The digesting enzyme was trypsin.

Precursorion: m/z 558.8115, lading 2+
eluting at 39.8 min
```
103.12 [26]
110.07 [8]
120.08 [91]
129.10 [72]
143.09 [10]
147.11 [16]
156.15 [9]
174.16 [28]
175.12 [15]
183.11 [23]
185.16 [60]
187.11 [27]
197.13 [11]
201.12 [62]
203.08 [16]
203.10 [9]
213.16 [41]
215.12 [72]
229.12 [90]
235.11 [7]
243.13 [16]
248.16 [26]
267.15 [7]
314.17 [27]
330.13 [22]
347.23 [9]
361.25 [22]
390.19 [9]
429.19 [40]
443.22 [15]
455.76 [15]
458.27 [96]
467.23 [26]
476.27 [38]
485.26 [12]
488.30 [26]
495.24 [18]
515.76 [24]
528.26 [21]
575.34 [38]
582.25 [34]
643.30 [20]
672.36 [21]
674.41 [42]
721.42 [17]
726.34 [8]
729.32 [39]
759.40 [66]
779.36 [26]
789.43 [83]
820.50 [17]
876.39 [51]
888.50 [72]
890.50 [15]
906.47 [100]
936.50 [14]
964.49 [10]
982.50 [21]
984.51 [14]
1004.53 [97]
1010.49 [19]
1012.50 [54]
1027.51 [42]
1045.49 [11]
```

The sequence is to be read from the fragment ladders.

Converting the precursor at m/z 558.8115 (2+) to neutral mass gives 1115.608 Da.

y series from the C-terminal end, starting value H2O + H+ (19.018):
y1 147.11: +128.09 = K
y2 248.16: +101.05 = T
y3 361.25: +113.09 = L/I
y4 476.27: +115.02 = D
y5 575.34: +99.07 = V
y6 674.41: +99.07 = V
y7 789.43: +115.02 = D
y8 888.50: +99.07 = V
Beyond the last y ion, up to the whole peptide (MH+): 228.12 = possibly D + L/I, or E + V (order not shown)

b-ion ladder, read starting at the N-terminus, from a single proton (1.007):
b2 229.12: +228.11 = possibly D + L/I, or E + V, or M + P (order not shown)
b4 443.22: +214.10 = possibly D + V (order not shown)

Reading, N- to C-terminus: <gap 228.11>VDVVDLTK (unresolved stretches are given as masses). L = Leu or Ile.

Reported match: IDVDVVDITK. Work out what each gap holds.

228.11 = ID (calculated 228.111)
Peptide mass: 1115.607 Da (calculated).

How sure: 0.99
What each peak is: {"147.11": "y1", "248.16": "y2", "361.25": "y3", "476.27": "y4", "575.34": "y5", "674.41": "y6", "789.43": "y7", "888.50": "y8", "229.12": "b2", "443.22": "b4", "201.12": "a2", "314.17": "VDV internal", "330.13": "DVD internal"}